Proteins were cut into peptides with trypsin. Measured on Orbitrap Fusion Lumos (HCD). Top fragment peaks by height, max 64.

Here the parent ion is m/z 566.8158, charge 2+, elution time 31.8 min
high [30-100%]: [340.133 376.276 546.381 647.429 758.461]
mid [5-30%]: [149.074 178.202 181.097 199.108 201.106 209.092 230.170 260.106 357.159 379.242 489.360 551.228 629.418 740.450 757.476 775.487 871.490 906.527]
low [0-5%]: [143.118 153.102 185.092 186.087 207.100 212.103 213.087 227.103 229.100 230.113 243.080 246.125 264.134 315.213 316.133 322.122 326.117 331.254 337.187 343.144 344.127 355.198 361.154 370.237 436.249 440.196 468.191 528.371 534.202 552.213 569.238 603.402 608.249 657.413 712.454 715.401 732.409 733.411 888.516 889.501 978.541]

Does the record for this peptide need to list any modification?
Yes, the following: a TMT 6/10/11-plex tag on K8.

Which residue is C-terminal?
That is lysine (K).

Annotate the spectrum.
  376.276 y(1)
  489.360 y(2)
  546.381 y(3)
  647.429 y(4)
  775.487 y(5)
  906.527 y(6)
  227.103 b(2)
  528.371 y(3)-H2O
  629.418 y(4)-H2O
  315.213 y(4)-H2O++
  757.476 y(5)-H2O
  758.461 y(5)-NH3
  379.242 y(5)-H2O++
  888.516 y(6)-H2O
  889.501 y(6)-NH3
  209.092 b(2)-H2O
  340.133 b(3)-H2O
  468.191 b(4)-H2O
  569.238 b(5)-H2O
  199.108 a(2)
  201.106 int. PM-CO
  212.103 int. QT-H2O
  229.100 int. PM
  230.113 int. QT
  260.106 int. MQ
  343.144 int. MQT-H2O
  357.159 int. PMQ
  361.154 int. MQT
  230.170 cleaved tag

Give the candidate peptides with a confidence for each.
EPMQTGIK[+229.1629] (90%) or EPMQTGLK[+229.1629] (10%)
The sequence fits with Ile and with Leu.

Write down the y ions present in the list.
y1, y2, y3, y4, y5 and y6.

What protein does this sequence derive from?
ATP synthase F(1) complex subunit alpha, mitochondrial (Atp5f1a, Q03265), residues 187 to 194 (shared; other genes: 1).

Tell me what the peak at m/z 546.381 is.
The peak at m/z 546.381 comes from y(3), that is, the last 3 residues (GIK), charge 1+.